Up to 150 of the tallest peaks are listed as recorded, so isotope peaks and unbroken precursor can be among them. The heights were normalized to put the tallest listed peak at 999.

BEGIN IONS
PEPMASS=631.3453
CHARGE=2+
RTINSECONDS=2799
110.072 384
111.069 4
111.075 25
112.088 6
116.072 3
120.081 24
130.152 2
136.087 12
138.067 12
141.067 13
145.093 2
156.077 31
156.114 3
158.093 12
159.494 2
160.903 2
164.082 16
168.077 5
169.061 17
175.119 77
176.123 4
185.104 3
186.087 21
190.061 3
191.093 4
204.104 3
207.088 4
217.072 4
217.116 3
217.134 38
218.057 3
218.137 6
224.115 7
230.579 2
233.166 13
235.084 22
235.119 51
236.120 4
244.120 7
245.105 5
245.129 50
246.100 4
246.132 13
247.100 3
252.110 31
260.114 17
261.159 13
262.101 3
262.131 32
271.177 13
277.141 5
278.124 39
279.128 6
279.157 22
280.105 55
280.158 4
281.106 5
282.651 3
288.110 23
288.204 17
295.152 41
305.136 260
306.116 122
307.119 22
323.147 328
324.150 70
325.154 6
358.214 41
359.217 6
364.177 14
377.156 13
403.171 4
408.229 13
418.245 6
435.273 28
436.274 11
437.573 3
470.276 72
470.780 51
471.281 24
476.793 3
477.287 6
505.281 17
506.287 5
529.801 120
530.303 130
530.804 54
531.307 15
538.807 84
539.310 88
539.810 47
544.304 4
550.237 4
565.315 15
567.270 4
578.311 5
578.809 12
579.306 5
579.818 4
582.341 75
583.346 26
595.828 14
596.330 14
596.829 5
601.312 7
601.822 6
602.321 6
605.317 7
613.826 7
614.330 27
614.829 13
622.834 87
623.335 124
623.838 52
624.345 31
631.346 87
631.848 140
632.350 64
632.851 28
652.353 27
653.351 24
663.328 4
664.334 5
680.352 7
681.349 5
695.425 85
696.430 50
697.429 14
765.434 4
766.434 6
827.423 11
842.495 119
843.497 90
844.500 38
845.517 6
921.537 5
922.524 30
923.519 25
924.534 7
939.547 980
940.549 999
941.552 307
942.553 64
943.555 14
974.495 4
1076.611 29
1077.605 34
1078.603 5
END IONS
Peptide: ANHPFLFFIR - confident, 99%
Mods: none | Share of listed intensity explained: 81% | Bond coverage: 9 of 9 | Precursor neutral mass: 1260.676 Da | Order taken from the database: none
Assignments: y7+ M+1 at 940.55, y7+ at 939.55, imm H at 110.07, b3+ at 323.15, y7+ M+2 at 941.55, b3-H2O+ at 305.14, prec-NH3++ M+1 at 623.34, y6+ at 842.50, y6+ M+1 at 843.50, y8++ M+1 at 539.31, prec++ at 631.35, prec-NH3++ at 622.83, y5+ at 695.43, y8++ at 538.81, y1+ at 175.12, y4+ at 582.34, y7++ at 470.28, b3+ M+1 at 324.15, y7+ M+3 at 942.55, prec-NH3++ M+2 at 623.84, HP internal at 235.12, y7++ M+1 at 470.78, PF internal at 245.13, y5+ M+1 at 696.43, y8++ M+2 at 539.81, a3+ at 295.15, PFL internal at 358.21, y6+ M+2 at 844.50, PF-CO internal at 217.13, y8+ M+1 at 1077.61, prec-NH3++ M+3 at 624.35, NH internal at 252.11, y7-NH3+ at 922.52, y8+ at 1076.61, y3+ at 435.27, a6+ at 652.35, y4+ M+1 at 583.35, imm H M+1 at 111.08, y7++ M+2 at 471.28, imm F at 120.08, b2+ at 186.09, b2-NH3+ at 169.06, y2+ at 288.20, PFLF internal at 505.28, y4-NH3+ at 565.32, y9++ M+1 at 596.33, y5+ M+2 at 697.43, y9++ at 595.83, FL-CO internal at 233.17, PF internal M+1 at 246.13, FLF internal at 408.23, y2-NH3+ at 271.18, FL internal at 261.16, a2+ at 158.09, y3+ M+1 at 436.27, b7+ at 827.42, NH-CO internal at 224.12, b6+ at 680.35, y3-NH3+ at 418.25, PFL internal M+1 at 359.22, PF-CO internal M+1 at 218.14, b3+ M+2 at 325.15, imm R-NH3 at 112.09, PFLF internal M+1 at 506.29, y8+ M+2 at 1078.60, b6+ M+1 at 681.35, b2-H2O+ at 168.08, y9++ M+2 at 596.83, b4-NH3+ at 403.17, b6-NH3+ at 663.33, b8+ at 974.50, b5+ at 567.27, HP internal M+1 at 236.12, PFLFFI internal at 765.43, y1+ M+1 at 176.12, b5-NH3+ at 550.24

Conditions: Material from Homo sapiens was analysed. Fragmentation method: HCD.